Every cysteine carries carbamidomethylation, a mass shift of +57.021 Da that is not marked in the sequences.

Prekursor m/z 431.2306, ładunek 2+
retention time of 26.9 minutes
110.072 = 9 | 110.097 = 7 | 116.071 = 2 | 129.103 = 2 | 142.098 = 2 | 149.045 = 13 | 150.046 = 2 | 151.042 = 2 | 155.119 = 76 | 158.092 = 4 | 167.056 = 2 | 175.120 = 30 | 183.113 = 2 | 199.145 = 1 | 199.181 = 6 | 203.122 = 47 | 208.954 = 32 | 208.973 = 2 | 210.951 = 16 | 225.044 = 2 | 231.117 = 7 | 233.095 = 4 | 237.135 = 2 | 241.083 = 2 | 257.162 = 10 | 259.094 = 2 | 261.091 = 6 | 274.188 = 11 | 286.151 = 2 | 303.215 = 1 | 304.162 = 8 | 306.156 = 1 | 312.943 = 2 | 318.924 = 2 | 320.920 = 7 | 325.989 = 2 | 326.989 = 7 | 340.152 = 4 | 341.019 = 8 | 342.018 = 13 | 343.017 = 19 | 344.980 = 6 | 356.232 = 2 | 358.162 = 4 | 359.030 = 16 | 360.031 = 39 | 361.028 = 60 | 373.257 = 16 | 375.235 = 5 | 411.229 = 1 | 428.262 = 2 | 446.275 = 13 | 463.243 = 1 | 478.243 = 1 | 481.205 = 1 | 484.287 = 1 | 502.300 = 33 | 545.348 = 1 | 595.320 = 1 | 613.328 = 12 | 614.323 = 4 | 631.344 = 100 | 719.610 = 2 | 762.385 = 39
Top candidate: VMEEVVR - secure
Formula: C36H64N10O12S
Monoisotopic mass: 860.4426 Da
Error: +4.7 ppm
Bond coverage: 6 of 6
From protein: Beta-glucuronidase (GUSB, P08236)
Protein positions: 429-435
Protein's organism: Homo sapiens
Labelled peaks:
158.092  y1-NH3
175.120  y1
199.145  internal VV
203.122  a2
231.117  b2
233.095  internal ME-CO
241.083  internal EE-H2O
257.162  y2-NH3
259.094  internal EE
261.091  internal ME
274.188  y2
340.152  internal EEV-H2O
356.232  y3-NH3
358.162  internal EEV
373.257  y3
484.287  y4-H2O
502.300  y4
613.328  y5-H2O
614.323  y5-NH3
631.344  y5
762.385  y6

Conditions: Organism of origin: Homo sapiens. The experiment used HCD for fragmentation.